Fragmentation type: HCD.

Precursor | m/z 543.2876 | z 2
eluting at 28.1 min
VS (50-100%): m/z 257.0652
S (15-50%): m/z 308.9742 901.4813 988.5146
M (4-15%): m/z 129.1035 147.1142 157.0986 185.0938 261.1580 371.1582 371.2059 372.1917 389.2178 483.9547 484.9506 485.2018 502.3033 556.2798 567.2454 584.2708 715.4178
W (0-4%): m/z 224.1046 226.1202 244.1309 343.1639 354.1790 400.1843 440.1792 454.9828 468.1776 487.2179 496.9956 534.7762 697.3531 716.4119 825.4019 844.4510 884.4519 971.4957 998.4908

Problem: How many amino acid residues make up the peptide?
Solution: The peptide has 10 residues.

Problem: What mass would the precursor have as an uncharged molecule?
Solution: Evaluating 2 × (m/z − 1.00728) gives 1084.561 Da.

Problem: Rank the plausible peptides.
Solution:
* PSGENVIQNK	99%

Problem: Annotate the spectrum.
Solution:
ion	m/z
y1+	147.1142
y2+	261.1580
y3+	389.2178
y4+	502.3033
y6+	715.4178
y7+	844.4510
y8+	901.4813
y9+	988.5146
b2+	185.0938
b4+	371.1582
b5+	485.2018
b6+	584.2708
b7+	697.3531
y1-H2O+	129.1035
y2-NH3+	244.1309
y3-H2O+	371.2059
y3-NH3+	372.1917
y8-NH3+	884.4519
y9-NH3+	971.4957
b3-H2O+	224.1046
b5-NH3+	468.1776
b6-NH3+	567.2454
a2+	157.0986
a4+	343.1639
a6+	556.2798
p-NH3++	534.7762
GENV internal	400.1843

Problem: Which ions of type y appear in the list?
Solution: y1, y2, y3, y4, y6, y7, y8 and y9.

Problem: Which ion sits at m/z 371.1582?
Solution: m/z 371.1582 is identified as b4+, representing the first 4 residues (PSGE), charge 1+.

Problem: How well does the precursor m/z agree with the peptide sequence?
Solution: Computed m/z 543.2829, giving +8.6 ppm error.